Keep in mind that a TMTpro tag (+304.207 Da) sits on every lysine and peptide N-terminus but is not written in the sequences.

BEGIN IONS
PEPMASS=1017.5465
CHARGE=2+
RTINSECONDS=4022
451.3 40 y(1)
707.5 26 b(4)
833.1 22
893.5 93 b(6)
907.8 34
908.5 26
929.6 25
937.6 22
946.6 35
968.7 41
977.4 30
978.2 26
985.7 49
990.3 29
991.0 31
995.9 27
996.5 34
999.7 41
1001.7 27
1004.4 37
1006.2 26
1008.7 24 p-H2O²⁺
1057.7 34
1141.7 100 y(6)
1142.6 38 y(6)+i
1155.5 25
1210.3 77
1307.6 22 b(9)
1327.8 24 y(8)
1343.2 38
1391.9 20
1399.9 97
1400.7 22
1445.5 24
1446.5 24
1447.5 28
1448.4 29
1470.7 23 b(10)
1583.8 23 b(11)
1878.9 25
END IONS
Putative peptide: VTSDADPMWYLK (99%)
PTMs: only the fixed ones; Calculated mass: 2033.0789 Da; Intensity explained: 29%; Bonds covered: 5 of 11; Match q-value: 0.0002; Protein: DNA-directed RNA polymerase III subunit RPC2 (POLR3B, Q9NW08); Location: 65-76; Stretches of unproven order: V1-D4, A5-D6, P7-W9

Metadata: Sample from Homo sapiens. Conditions of this sample: strain: HEK293T; material: cultured cells; extract: AHA-labelled newly synthesized proteins, streptavidin enrichment. The enzyme used for digestion was trypsin. The instrument in this experiment was Orbitrap Fusion Lumos; ions were fragmented by CID. Fragment tolerance: 0.5 m/z.